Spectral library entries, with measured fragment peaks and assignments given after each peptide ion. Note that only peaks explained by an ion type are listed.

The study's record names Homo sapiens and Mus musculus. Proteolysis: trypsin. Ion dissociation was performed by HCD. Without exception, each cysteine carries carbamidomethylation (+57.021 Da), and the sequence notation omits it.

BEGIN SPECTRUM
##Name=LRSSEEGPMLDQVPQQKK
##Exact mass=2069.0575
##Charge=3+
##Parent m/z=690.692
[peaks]
• 628.38;100 <y5>
• 987.46;54 <b9>
• 759.36;52 <b7>
• 970.53;36 <y8>
• 129.10;29 <y1-H2O>
• 428.71;24 <b8++>
• 1215.56;22 <b11>
• 314.69;20 <y5++>
• 727.45;18 <y6>
• 1343.62;16 <b12>
• 147.11;15 <y1>
• 1083.62;15 <y9>
• 702.34;14 <b6>
• 354.18;12 <internal PQQ>
• 1100.54;11 <b10>
• 494.23;10 <b9++>
• 550.77;9 <b10++>
• 855.50;9 <y7>
• 1442.69;9 <b13>
• 608.29;9 <b11++>
• 573.30;9 <b5>
• 130.09;8 <y1-NH3>
• 959.45;8 <a9>
• 244.09;8 <internal DQ>
• 482.27;8 <internal PQQK>
• 684.34;8 <b6-H2O>
• 838.48;7 <y7-NH3>
• 741.36;7 <b7-H2O>
• 357.18;7 <internal LDQ>
• 685.02;6 <precursor-NH3+++>
• 226.12;6 <internal PQ>
• 1072.55;6 <a10>
• 721.85;6 <b13++>
• 656.35;6 <y11++>
• 403.27;5 <y3>
• 275.21;5 <y2>
• 1414.70;5 <a13>
• 953.51;4 <y8-NH3>
• 187.07;4 <internal EG>
• 155.08;4 <internal GP>
• 257.16;4 <internal QK>
• 270.19;4 <b2>
END SPECTRUM
Posterior probability: 99%

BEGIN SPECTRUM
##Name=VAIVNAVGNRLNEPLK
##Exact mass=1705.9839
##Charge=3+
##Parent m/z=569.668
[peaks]
• 129.10;100 <y1-H2O>
• 147.11;74 <y1>
• 662.87;72 <y12++>
• 712.40;64 <y13++>
• 143.12;63 <a2>
• 171.11;56 <b2>
• 130.09;46 <y1-NH3>
• 768.95;36 <y14++>
• 804.46;36 <y15++>
• 357.25;20 <y3>
• 284.20;20 <b3>
• 1040.60;15 <y9>
• 605.85;14 <y11++>
• 260.20;12 <y2>
• 520.79;11 <y9++>
• 1139.65;10 <y10>
• 228.13;8 <internal AVG>
END SPECTRUM
Posterior probability: 99%

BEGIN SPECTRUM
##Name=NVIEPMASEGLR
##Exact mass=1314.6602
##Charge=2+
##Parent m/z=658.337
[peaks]
• 860.43;100 <y8>
• 186.12;55 <a2>
• 1102.55;53 <y10>
• 214.12;47 <b2>
• 989.47;42 <y9>
• 327.20;16 <b3>
• 430.72;15 <y8++>
• 175.12;12 <y1>
• 632.34;8 <y6>
• 345.22;7 <y3>
• 763.38;6 <y7>
• 561.30;5 <y5>
• 456.24;3 <b4>
END SPECTRUM
Posterior probability: 99%

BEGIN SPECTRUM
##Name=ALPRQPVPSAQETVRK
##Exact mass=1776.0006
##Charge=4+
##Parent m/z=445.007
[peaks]
• 157.13;100 <a2>
• 508.28;96 <y9++>
• 129.10;81 <y1-H2O>
• 147.11;53 <y1>
• 918.50;36 <y8>
• 760.44;31 <y6>
• 1015.55;29 <y9>
• 632.38;28 <y5>
• 185.13;27 <b2>
• 130.09;26 <y1-NH3>
• 831.47;26 <y7>
• 566.34;24 <b5>
• 531.97;23 <y14+++ 13C>
• 531.63;16 <y14+++>
END SPECTRUM
Posterior probability: 99%